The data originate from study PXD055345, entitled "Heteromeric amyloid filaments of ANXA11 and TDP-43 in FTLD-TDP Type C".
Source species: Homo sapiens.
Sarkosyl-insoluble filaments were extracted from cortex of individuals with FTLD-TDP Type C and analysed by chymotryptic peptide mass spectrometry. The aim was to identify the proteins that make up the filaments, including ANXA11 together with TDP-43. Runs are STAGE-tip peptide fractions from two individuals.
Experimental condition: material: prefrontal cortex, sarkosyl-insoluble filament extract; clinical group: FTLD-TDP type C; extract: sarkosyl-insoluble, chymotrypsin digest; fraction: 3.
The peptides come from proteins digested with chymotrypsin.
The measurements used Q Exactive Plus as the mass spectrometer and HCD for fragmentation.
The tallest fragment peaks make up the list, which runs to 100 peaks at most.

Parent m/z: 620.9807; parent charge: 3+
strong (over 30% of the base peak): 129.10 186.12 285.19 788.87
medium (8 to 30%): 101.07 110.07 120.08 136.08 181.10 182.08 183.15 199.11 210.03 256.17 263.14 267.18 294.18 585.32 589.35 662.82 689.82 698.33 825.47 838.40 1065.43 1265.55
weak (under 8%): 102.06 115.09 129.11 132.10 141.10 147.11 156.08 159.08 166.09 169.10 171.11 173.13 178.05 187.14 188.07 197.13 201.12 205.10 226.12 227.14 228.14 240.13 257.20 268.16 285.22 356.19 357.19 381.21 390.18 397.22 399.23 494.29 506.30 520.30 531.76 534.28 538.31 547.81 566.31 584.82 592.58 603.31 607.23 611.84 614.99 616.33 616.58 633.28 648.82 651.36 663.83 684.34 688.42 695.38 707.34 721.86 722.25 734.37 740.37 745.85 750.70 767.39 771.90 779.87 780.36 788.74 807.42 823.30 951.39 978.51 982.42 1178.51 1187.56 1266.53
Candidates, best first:
1) GKVPTISINKTDGC[Carbamidomethyl]HAY (confidence 0.99)
Modifications: carbamidomethylation on C14
Backbone bonds with an ion: 12 of 16
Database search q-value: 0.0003
Protein: Adenylyl cyclase-associated protein 1 (CAP1, Q01518)
Residues: 403-419
Protein's organism: Homo sapiens
Precursor neutral mass: 1859.920 Da
Specificity: one end was not made by the enzyme
Order not shown by the fragments: G1-K2, P4-T5, G13-C14, H15-A16
Peak assignments: {"immonium H": 110.07, "immonium Y": 136.08, "b(2)-17": 169.10, "y(1)": 182.08, "b(2)": 186.12, "a(3)": 257.20, "b(3)-18": 267.18, "b(3)-17": 268.16, "b(3)": 285.19, "y(3)": 390.18, "y(5)": 607.23, "y(11)^2": 633.28, "y(12)^2": 689.82, "y(6)": 722.25, "y(14)-18^2": 779.87, "y(14)-17^2": 780.36, "y(14)^2": 788.87, "y(7)": 823.30, "y(15)^2": 838.40, "y(8)": 951.39, "y(9)": 1065.43, "y(10)": 1178.51, "y(11)": 1265.55}